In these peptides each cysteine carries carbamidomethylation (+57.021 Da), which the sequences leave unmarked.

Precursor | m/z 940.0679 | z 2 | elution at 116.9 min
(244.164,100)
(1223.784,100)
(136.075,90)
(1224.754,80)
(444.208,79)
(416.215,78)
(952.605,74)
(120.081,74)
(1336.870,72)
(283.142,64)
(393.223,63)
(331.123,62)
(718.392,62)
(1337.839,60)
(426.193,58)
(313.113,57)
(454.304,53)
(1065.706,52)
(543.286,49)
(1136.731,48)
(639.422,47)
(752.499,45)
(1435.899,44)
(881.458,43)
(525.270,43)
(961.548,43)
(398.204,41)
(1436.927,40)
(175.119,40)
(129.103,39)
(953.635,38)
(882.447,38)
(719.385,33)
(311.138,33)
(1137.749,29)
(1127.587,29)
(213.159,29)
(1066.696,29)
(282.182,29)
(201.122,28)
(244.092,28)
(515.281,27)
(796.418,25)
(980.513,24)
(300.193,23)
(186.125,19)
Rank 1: AGDSIVLSAISILGKPLPK
Reliability: 99%
Alternatives: none
Elemental formula: C86H151N21O25
Calculated monoisotopic mass: 1878.1190 Da
Mass error: +1.2 ppm
Share of listed intensity explained: 58%
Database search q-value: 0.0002
Assigned peaks: 129.103 (y1-18), 186.125 (int(GK)), 201.122 (int(SI)), 213.159 (int(IV)), 244.092 (b3), 244.164 (y2), 282.182 (int(SIV-18)), 300.193 (int(SIV)), 313.113 (b4-18), 331.123 (b4), 416.215 (a5), 426.193 (b5-18), 444.208 (b5), 454.304 (y4), 515.281 (a6), 525.270 (b6-18), 543.286 (b6), 639.422 (y6), 752.499 (y7), 796.418 (b9-18), 952.605 (y9), 1065.706 (y10), 1136.731 (y11), 1223.784 (y12), 1336.870 (y13), 1435.899 (y14)

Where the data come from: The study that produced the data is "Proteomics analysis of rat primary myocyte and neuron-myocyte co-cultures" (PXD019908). Derived from Rattus norvegicus. Experimental condition: material: neonatal cardiomyocyte and sympathetic neuron co-culture cells; treatment: co-culture with sympathetic stellate neurons. Cleaved with trypsin. The data come from Q Exactive.